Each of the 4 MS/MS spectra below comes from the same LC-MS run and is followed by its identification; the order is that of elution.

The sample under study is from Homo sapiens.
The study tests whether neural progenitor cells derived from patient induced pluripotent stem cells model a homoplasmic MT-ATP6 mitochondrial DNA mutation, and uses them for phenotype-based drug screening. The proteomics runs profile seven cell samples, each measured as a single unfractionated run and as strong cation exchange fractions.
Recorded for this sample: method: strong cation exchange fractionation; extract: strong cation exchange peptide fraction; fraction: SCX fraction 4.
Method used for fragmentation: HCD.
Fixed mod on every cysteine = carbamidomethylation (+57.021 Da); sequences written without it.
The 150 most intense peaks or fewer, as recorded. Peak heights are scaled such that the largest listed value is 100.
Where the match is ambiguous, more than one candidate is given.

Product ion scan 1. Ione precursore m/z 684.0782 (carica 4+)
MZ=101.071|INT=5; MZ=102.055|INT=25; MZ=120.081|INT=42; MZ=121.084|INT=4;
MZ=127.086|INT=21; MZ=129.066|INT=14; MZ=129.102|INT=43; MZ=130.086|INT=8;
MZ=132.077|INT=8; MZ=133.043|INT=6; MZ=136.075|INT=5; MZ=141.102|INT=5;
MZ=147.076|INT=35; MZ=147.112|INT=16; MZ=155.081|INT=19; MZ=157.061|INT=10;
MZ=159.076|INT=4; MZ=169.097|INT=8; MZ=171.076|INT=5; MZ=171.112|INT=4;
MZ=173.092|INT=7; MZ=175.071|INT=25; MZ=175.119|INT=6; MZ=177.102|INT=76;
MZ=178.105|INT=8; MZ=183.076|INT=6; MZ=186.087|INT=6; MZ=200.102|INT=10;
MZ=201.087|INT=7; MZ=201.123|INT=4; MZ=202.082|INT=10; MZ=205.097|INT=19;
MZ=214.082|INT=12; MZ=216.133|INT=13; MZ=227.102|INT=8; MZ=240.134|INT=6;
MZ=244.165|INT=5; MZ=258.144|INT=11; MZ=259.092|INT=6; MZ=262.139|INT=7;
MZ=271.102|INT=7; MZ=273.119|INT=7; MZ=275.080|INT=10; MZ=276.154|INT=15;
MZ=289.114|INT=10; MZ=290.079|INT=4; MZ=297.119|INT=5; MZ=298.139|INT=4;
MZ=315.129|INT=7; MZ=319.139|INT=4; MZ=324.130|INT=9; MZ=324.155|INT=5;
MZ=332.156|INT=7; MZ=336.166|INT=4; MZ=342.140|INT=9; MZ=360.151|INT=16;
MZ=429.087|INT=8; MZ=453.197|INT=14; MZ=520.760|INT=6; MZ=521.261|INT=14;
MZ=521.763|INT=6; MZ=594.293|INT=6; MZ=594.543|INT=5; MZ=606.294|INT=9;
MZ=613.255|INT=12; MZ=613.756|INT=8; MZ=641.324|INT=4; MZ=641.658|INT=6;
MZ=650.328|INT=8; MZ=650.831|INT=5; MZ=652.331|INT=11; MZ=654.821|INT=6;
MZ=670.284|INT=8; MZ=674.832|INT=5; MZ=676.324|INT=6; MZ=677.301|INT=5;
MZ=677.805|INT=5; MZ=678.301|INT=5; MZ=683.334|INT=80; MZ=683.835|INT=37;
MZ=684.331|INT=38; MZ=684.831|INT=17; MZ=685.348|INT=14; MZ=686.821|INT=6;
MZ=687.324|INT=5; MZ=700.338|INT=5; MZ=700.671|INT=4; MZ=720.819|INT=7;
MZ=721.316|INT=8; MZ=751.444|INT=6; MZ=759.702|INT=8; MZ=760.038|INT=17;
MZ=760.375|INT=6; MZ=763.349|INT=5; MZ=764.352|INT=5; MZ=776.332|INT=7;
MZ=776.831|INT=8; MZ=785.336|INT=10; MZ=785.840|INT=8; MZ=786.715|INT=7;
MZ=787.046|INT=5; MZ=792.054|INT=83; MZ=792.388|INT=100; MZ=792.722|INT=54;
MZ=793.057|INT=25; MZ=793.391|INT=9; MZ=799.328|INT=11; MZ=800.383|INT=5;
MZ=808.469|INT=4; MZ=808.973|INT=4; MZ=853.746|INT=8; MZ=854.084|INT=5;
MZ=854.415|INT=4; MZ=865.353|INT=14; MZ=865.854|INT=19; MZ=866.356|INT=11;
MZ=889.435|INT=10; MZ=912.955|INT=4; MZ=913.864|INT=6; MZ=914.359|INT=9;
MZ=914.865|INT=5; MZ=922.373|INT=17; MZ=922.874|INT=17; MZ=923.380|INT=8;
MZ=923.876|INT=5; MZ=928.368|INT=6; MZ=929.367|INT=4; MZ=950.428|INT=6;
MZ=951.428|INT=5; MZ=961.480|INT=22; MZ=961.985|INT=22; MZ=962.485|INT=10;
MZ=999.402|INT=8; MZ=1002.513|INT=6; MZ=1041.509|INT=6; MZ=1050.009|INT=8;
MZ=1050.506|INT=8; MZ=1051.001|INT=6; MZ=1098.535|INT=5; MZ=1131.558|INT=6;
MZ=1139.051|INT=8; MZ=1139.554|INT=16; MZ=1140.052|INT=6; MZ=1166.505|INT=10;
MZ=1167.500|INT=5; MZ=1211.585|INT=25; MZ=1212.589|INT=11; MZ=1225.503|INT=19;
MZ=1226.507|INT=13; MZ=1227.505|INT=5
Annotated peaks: 102.06: imm(E); 129.10: y_1-18; 130.09: y_1-17; 147.08: a_2; 147.11: y_1; 157.06: b_2-18; 175.07: b_2; 186.09: internal GGA; 202.08: internal SGG; 214.08: b_3-18; 258.14: y_2-18; 271.10: b_4-18; 273.12: internal SGGA; 276.15: y_2; 289.11: b_4; 298.14: internal PAE; 324.16: internal PPE; 332.16: a_5; 342.14: b_5-18; 360.15: b_5; 453.20: internal PPEE; 641.32: y_17(3+); 641.66: y_17(3+) M+1; 650.33: y_11(2+); 650.83: y_11(2+) M+1; 676.32: y_5; 759.70: y_20(3+); 760.04: y_20(3+) M+1; 760.38: y_20(3+) M+2; 792.05: y_21(3+); 792.39: y_21(3+) M+1; 792.72: y_21(3+) M+2; 793.06: y_21(3+) M+3; 800.38: y_14(2+); 853.75: y_24(3+); 854.08: y_24(3+) M+1; 854.42: y_24(3+) M+2; 889.44: y_7; 912.96: y_16(2+); 961.48: y_17(2+); 961.99: y_17(2+) M+1; 962.49: y_17(2+) M+2; 1002.51: y_8; 1131.56: y_9; 1139.05: y_20(2+); 1139.55: y_20(2+) M+1; 1140.05: y_20(2+) M+2
Interpretation: SSGGAPPEEPPKEGNPAEINVERDEK (confidence 0.99)

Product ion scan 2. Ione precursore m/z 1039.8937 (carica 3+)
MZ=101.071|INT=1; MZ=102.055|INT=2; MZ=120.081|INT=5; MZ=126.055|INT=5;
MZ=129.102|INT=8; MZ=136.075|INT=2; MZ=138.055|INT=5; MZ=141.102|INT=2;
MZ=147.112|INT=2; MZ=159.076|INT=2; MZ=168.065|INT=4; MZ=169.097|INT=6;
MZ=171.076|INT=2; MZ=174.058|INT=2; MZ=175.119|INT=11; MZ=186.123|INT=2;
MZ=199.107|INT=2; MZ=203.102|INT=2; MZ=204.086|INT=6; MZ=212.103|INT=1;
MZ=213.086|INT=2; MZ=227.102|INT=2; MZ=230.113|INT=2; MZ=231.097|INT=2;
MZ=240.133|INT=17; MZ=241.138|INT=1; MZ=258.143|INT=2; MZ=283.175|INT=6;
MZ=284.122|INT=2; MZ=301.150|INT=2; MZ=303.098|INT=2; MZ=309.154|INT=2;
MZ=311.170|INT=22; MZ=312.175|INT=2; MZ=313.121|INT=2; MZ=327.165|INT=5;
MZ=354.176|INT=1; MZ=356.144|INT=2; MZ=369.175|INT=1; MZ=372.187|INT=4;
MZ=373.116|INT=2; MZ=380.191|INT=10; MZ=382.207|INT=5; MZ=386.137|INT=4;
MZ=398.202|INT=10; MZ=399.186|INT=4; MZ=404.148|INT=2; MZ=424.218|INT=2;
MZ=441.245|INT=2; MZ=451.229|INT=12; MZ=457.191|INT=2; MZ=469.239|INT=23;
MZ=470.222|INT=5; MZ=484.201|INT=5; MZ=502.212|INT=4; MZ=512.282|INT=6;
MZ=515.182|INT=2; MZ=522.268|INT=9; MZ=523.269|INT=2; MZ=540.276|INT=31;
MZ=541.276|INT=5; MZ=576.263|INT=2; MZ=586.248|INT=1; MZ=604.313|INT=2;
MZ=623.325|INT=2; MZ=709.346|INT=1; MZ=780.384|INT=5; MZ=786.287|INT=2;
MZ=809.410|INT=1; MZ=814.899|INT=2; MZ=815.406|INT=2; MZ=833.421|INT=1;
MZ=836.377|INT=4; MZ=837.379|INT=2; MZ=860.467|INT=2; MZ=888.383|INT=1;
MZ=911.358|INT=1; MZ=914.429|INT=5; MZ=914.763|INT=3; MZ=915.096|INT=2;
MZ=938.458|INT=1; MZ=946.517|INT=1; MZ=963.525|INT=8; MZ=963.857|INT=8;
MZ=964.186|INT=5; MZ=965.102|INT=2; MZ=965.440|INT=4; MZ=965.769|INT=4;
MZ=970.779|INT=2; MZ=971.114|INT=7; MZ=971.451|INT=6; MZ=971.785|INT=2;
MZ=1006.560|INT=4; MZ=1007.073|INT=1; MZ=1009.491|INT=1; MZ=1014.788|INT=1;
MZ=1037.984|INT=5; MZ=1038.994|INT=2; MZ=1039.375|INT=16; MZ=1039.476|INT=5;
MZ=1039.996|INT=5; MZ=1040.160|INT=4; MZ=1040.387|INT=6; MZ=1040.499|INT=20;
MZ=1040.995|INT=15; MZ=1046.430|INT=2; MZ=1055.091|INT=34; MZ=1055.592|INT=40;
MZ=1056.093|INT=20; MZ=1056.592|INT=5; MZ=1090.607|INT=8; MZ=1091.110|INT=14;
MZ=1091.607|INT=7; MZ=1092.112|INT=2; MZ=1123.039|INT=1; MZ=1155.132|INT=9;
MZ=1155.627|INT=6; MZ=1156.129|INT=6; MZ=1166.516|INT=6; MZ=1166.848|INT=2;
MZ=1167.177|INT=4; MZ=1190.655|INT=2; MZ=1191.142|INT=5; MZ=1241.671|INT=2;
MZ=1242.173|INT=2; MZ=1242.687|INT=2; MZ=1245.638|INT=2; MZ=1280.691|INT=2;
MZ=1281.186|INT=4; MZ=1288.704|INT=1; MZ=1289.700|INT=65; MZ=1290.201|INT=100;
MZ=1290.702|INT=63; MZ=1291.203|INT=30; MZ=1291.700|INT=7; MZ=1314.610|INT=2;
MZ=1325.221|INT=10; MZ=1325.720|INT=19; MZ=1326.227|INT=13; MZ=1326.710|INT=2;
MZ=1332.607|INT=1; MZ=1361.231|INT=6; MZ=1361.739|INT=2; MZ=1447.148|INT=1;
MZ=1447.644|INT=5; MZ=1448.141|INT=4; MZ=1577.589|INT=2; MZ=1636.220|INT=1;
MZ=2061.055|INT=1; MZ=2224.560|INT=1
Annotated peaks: 101.07: imm(Q); 102.06: imm(E); 141.10: internal AP-28; 159.08: b_2; 169.10: internal AP; 175.12: y_1; 199.11: internal PT; 212.10: b_3-18; 227.10: internal PE; 230.11: b_3; 240.13: internal AAP; 241.14: internal AAP M+1; 309.15: b_4-18; 311.17: internal AAPA; 312.18: internal AAPA M+1; 327.17: b_4; 369.18: internal AEAP; 380.19: b_5-18; 398.20: b_5; 399.19: internal PTAE; 441.25: a_6; 451.23: b_6-18; 469.24: b_6; 470.22: internal PTAEA; 512.28: a_7; 522.27: b_7-18; 523.27: b_7-18 M+1; 540.28: b_7; 541.28: b_7 M+1; 809.41: b_10; 938.46: b_11; 963.53: y_29(3+); 963.86: y_29(3+) M+1; 964.19: y_29(3+) M+2; 1006.56: y_19(2+); 1009.49: b_12; 1055.09: y_20(2+); 1055.59: y_20(2+) M+1; 1056.09: y_20(2+) M+2; 1056.59: y_20(2+) M+3; 1090.61: y_21(2+); 1091.11: y_21(2+) M+1; 1091.61: y_21(2+) M+2; 1092.11: y_21(2+) M+3; 1155.13: y_22(2+); 1155.63: y_22(2+) M+1; 1156.13: y_22(2+) M+2; 1190.66: y_23(2+); 1280.69: y_25-18(2+); 1281.19: y_25-17(2+); 1289.70: y_25(2+); 1290.20: y_25(2+) M+1; 1290.70: y_25(2+) M+2; 1291.20: y_25(2+) M+3; 1325.22: y_26(2+); 1325.72: y_26(2+) M+1; 1326.23: y_26(2+) M+2
Interpretation: SAAPAAAPTAEAPPPSVVTRPEPQALPSPAIR (confidence 0.90)

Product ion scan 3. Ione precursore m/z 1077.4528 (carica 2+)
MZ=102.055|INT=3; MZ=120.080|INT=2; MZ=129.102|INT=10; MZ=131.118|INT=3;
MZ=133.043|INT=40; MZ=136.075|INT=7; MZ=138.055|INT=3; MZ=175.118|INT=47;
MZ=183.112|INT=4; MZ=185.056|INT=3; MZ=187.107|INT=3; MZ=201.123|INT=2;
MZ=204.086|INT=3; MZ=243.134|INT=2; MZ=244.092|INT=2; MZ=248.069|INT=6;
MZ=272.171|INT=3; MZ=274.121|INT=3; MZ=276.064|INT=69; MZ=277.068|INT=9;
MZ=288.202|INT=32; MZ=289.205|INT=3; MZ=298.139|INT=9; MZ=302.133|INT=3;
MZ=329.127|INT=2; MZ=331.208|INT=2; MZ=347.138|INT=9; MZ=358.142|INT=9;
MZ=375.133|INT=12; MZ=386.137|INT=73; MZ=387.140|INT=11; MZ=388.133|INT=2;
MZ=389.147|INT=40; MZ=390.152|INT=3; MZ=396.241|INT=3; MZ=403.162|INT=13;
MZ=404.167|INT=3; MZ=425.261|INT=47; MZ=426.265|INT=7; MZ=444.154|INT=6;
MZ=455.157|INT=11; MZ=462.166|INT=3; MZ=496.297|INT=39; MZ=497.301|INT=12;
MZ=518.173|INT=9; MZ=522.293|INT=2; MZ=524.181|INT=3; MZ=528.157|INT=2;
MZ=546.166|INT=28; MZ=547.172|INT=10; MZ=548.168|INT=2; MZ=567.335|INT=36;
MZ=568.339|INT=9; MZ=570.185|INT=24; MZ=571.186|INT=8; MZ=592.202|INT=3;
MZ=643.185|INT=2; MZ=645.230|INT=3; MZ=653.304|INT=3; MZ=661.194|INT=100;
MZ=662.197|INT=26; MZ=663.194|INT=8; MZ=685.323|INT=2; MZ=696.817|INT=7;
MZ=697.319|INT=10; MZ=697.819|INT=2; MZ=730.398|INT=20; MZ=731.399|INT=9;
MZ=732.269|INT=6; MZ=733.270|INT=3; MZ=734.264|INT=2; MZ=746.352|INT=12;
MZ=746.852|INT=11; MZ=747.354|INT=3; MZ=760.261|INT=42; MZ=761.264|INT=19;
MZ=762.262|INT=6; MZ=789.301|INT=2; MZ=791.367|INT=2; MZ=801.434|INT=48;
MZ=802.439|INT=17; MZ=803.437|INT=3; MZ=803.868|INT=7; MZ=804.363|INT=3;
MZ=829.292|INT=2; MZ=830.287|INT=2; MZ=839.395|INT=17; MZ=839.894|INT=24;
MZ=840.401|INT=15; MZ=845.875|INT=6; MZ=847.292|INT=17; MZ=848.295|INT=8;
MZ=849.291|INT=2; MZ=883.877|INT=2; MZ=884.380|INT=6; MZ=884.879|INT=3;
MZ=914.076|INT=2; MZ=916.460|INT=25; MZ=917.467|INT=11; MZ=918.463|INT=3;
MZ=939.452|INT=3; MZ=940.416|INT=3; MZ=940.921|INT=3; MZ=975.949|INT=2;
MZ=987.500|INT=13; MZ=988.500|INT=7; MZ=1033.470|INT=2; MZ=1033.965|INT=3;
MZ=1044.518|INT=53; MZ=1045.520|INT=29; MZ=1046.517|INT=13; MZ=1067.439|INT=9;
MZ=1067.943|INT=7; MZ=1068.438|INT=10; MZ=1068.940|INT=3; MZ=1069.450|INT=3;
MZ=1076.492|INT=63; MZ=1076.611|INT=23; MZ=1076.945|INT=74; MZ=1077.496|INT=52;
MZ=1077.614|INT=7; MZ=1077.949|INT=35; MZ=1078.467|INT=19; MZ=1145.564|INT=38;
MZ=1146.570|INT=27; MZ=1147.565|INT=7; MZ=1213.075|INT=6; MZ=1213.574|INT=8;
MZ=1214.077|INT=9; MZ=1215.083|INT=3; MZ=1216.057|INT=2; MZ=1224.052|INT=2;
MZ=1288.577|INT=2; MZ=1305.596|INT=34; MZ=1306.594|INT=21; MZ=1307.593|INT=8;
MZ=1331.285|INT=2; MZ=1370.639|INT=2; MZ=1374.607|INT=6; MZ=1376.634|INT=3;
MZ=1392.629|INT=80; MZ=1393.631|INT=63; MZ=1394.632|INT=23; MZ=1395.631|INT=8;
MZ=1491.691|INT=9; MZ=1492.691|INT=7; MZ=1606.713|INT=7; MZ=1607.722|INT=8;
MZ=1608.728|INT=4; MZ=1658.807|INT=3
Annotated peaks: 133.04: imm(C(cam)); 136.08: imm(Y); 175.12: y_1; 187.11: internal VS; 244.09: internal GAD; 248.07: internal SC; 274.12: internal LC; 288.20: y_2; 289.21: y_2 M+1; 329.13: internal VSC-18; 347.14: internal VSC; 389.15: internal DLC; 390.15: internal DLC M+1; 425.26: y_3; 426.27: y_3 M+1; 496.30: y_4; 497.30: y_4 M+1; 567.34: y_5; 568.34: y_5 M+1; 653.30: y_12(2+); 696.82: y_13(2+); 697.32: y_13(2+) M+1; 697.82: y_13(2+) M+2; 730.40: y_6; 731.40: y_6 M+1; 746.35: y_14(2+); 746.85: y_14(2+) M+1; 747.35: y_14(2+) M+2; 801.43: y_7; 802.44: y_7 M+1; 803.44: y_7 M+2; 916.46: y_8; 917.47: y_8 M+1; 918.46: y_8 M+2; 975.95: y_18(2+); 987.50: y_9; 988.50: y_9 M+1; 1044.52: y_10; 1045.52: y_10 M+1; 1046.52: y_10 M+2; 1145.56: y_11; 1146.57: y_11 M+1; 1147.57: y_11 M+2; 1288.58: y_12-17; 1305.60: y_12; 1306.59: y_12 M+1; 1307.59: y_12 M+2; 1374.61: y_13-18; 1392.63: y_13; 1393.63: y_13 M+1; 1394.63: y_13 M+2; 1395.63: y_13 M+3; 1491.69: y_14; 1492.69: y_14 M+1
Interpretation: (carb)-CDLCAVSCTGADAYAAHIR (confidence 0.90)

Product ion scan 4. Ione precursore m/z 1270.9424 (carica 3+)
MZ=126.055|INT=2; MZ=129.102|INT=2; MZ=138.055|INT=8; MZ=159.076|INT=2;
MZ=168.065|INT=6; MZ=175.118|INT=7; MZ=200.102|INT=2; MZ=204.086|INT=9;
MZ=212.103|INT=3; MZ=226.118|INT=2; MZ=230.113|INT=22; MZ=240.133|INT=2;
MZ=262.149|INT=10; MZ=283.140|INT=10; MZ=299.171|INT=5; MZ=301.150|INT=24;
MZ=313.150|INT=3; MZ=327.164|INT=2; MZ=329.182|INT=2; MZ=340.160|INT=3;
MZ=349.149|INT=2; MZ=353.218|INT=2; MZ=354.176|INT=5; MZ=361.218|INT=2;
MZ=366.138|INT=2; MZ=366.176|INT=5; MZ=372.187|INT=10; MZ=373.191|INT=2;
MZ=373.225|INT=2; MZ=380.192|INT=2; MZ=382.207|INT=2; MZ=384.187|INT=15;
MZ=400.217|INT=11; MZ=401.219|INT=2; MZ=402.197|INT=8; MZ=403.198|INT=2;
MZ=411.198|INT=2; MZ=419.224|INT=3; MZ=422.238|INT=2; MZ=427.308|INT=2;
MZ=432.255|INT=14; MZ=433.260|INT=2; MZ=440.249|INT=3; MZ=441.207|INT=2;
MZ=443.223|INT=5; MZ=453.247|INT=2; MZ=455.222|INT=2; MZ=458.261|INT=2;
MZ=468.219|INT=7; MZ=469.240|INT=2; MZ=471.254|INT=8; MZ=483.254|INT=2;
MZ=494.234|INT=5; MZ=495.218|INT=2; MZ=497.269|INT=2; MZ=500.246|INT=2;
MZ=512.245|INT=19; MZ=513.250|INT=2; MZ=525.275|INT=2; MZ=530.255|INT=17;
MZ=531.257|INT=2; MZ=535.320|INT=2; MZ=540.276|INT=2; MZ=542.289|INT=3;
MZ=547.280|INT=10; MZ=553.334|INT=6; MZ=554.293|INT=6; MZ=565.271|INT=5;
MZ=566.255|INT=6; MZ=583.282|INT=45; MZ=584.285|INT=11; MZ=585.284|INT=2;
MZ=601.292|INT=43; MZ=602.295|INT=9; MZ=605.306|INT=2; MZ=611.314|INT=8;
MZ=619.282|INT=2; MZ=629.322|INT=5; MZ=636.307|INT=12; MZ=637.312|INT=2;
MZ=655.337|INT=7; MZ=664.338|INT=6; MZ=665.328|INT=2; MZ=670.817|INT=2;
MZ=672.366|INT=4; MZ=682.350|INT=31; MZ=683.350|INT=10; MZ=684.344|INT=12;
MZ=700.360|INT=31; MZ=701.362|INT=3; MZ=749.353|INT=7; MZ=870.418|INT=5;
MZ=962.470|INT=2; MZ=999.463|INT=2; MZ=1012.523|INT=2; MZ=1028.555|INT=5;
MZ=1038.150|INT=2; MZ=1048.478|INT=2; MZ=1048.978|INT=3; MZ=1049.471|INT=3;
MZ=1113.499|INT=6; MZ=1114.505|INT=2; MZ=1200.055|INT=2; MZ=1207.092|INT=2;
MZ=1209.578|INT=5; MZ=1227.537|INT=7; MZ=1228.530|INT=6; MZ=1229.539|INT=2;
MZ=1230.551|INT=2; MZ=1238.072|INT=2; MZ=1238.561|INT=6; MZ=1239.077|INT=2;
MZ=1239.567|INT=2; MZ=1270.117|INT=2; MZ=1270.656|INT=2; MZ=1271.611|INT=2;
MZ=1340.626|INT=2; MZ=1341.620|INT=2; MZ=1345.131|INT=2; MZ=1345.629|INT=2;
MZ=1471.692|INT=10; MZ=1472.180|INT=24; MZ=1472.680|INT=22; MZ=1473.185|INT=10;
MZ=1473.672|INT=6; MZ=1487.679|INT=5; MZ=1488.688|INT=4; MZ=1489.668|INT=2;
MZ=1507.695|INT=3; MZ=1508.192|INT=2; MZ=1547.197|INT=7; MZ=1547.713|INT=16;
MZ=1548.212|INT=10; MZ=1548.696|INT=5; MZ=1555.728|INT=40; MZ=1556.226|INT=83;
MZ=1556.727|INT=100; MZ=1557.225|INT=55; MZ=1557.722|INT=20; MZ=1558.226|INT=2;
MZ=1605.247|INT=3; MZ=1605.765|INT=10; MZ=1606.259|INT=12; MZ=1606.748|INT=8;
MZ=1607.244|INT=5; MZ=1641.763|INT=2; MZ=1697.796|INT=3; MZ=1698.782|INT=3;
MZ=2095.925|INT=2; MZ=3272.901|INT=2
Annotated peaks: 159.08: b_2; 175.12: y_1; 200.10: internal QA; 212.10: b_3-18; 226.12: internal QP; 230.11: b_3; 262.15: y_2; 283.14: b_4-18; 299.17: internal QAV; 301.15: b_4; 340.16: internal PNQ; 354.18: internal QQP; 361.22: y_3; 372.19: internal AATQ; 373.19: internal AATQ M+1; 380.19: internal PAPN; 384.19: b_5-18; 400.22: internal TQAV; 401.22: internal TQAV M+1; 402.20: b_5; 403.20: b_5 M+1; 411.20: internal APNQ; 432.26: y_4; 433.26: y_4 M+1; 468.22: internal PNQQ; 512.25: b_6-18; 513.25: b_6-18 M+1; 530.26: b_6; 531.26: b_6 M+1; 547.28: y_5; 565.27: internal PNQQP; 583.28: b_7-18; 584.29: b_7-18 M+1; 585.28: b_7-18 M+2; 601.29: b_7; 602.30: b_7 M+1; 636.31: internal PAPNQQ; 637.31: internal PAPNQQ M+1; 670.82: y_11(2+); 672.37: a_8; 682.35: b_8-18; 683.35: b_8-18 M+1; 684.34: y_6; 700.36: b_8; 701.36: b_8 M+1; 870.42: y_7; 999.46: y_8; 1113.50: y_9; 1114.51: y_9 M+1; 1227.54: y_10; 1228.53: y_10 M+1; 1229.54: y_10 M+2; 1230.55: y_10 M+3; 1238.07: y_20(2+); 1340.63: y_11; 1341.62: y_11 M+1; 1471.69: y_24(2+); 1487.68: y_12; 1488.69: y_12 M+1; 1547.20: y_26-17(2+); 1555.73: y_26(2+); 1556.23: y_26(2+) M+1; 1556.73: y_26(2+) M+2; 1557.23: y_26(2+) M+3; 1605.25: y_27(2+)
Interpretation: SAAATQAVPAPNQQPEVFCNQIFINNEWHDAVSR selected as M+1 (confidence 0.90)